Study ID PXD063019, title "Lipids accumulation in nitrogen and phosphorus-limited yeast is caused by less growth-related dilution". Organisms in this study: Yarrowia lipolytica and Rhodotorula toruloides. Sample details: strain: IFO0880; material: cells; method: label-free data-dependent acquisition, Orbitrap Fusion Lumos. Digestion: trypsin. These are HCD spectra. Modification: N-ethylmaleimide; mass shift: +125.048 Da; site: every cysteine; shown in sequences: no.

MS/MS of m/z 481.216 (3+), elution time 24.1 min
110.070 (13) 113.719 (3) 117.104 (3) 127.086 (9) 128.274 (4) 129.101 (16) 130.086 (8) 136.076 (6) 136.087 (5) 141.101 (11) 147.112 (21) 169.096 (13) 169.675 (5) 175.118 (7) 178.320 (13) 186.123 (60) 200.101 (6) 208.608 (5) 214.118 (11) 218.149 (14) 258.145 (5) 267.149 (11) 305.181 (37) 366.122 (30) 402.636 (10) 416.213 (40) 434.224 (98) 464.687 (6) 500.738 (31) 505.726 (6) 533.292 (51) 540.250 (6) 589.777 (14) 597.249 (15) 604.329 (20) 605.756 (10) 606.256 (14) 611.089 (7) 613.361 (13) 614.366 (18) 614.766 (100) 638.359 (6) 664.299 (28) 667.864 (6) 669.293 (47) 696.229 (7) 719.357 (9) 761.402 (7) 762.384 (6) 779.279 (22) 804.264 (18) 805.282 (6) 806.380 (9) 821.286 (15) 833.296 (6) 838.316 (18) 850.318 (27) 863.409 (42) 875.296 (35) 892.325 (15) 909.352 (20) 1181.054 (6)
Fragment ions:
mz,ion
147.112,y1
218.149,y2
305.181,y3
434.224,y4
533.292,y5
267.149,y5++
604.329,y6
719.357,y7
806.380,y8
863.409,y9
500.738,y10++
614.766,y11++
664.299,y12++
214.118,b2
838.316,b7
909.352,b8
129.101,y1-H2O
130.086,y1-NH3
416.213,y4-H2O
208.608,y4-H2O++
258.145,y5-H2O++
605.756,y11-H2O++
606.256,y11-NH3++
821.286,b7-NH3
892.325,b8-NH3
186.123,a2
366.122,int CH
110.070,imm H
Possible sequences:
- NVCHGSDAVESAK: 99%
Modified residues: only the fixed ones
Formula: C58H92N18O23S
Intensity explained: 67%
Neutral mass: 1440.626 Da